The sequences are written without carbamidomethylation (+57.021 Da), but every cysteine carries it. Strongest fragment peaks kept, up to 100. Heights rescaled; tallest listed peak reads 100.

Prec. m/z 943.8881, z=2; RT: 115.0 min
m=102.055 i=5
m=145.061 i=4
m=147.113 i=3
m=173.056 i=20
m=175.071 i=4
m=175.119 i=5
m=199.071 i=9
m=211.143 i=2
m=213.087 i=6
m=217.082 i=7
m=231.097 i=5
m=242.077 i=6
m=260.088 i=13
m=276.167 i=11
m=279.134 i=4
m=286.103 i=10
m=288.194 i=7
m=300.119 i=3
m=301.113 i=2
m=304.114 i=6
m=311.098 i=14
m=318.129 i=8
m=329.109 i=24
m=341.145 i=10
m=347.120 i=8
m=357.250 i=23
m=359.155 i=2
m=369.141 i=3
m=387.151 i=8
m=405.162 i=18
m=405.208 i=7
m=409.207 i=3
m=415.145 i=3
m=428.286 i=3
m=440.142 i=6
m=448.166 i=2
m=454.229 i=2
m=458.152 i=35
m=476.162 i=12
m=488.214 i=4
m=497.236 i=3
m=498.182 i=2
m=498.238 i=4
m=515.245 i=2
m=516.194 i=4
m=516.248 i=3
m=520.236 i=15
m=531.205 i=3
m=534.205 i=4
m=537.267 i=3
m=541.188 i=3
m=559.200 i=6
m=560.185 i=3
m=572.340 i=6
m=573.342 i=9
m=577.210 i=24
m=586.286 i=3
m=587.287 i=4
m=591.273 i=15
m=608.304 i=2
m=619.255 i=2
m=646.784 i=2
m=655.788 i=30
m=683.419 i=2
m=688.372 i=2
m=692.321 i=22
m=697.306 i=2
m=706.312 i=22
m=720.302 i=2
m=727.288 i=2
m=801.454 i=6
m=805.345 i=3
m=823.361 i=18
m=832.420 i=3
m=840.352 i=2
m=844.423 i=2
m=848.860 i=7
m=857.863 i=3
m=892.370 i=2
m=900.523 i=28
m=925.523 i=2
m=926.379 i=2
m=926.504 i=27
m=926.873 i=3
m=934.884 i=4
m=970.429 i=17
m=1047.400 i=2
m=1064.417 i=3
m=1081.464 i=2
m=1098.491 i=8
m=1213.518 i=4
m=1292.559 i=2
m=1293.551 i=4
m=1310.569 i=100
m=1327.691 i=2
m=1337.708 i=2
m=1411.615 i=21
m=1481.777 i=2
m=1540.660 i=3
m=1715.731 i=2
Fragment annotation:
175.119 y1
276.167 y2
405.208 y3
520.236 y4
591.273 y5
692.321 y6
823.361 y7
970.429 y8
1098.491 y9
1213.518 y10
1310.569 y11
655.788 y11^2
1411.615 y12
706.312 y12^2
1540.660 y13
857.863 y15^2
173.056 b1
260.088 b2
347.120 b3
476.162 b4
577.210 b5
1064.417 b9
805.345 y7-H2O
1081.464 y9-NH3
1292.559 y11-H2O
1293.551 y11-NH3
646.784 y11-H2O^2
697.306 y12-H2O^2
848.860 y15-H2O^2
242.077 b2-H2O
329.109 b3-H2O
458.152 b4-H2O
559.200 b5-H2O
1047.400 b9-NH3
145.061 a1
448.166 a4
934.884 precursor-H2O^2
175.071 internal-SS
199.071 internal-SE-H2O
213.087 internal-PD
217.082 internal-SE
231.097 internal-ET
286.103 internal-SSE-H2O
300.119 internal-SET-H2O
304.114 internal-SSE
318.129 internal-SET
341.145 internal-PDQ
405.162 internal-SSET
488.214 internal-PDQF
619.255 internal-PDQFM
720.302 internal-PDQFMT
102.055 E immonium
Top candidate: [Carbamyl]-ESSETPDQFMTADETR
ID confidence: firm
Not ruled out: n/a
Calculated mass: 1885.7636 Da | Precursor mass error: -1.0 ppm | From protein: CD44 antigen (CD44, P16070) | Position in protein: 716-731 | Protein's organism: Homo sapiens | Order taken from the database: none

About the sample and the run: The sample under study is from Homo sapiens. Experimental condition: material: cells; strain: 143B.TK- and its rho0 derivative (mixed); method: SILAC labelling, Q Exactive; silac mix: rho0 cells versus parental 143B.TK- cells. Digestion protease: trypsin. The method of fragmentation was HCD.